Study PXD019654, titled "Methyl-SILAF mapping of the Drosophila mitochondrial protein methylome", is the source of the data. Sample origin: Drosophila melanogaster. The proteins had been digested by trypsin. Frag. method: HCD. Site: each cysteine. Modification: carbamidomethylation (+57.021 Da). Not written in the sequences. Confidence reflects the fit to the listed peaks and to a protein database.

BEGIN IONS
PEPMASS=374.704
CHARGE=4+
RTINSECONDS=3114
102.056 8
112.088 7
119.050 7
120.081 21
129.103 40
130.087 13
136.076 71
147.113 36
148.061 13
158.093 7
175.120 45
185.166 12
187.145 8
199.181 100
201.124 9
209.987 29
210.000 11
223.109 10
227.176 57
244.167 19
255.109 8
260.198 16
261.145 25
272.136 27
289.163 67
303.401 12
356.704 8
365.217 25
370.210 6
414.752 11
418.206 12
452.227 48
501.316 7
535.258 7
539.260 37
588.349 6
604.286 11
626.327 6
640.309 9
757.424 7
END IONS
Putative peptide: KGDKNTIVTSYNR [0.99]
Share of listed intensity explained: 38% | Cleavages seen: 6 of 12 | Protein: Aconitate hydratase, mitochondrial (mAcon1, Q9VIE8) | Position in protein: 470-482 | Neutral mass: 1494.787 Da | Order not fixed by the main ion series: K1-I7
Peak identities: 112.088 [R-NH3 immonium], 136.076 [Y immonium], 158.093 [y1-NH3], 175.120 [y1], 272.136 [y2-NH3], 289.163 [y2], 370.210 [b7-H2O++], 452.227 [y3], 539.260 [y4], 626.327 [b6-H2O], 640.309 [y5], 757.424 [b7]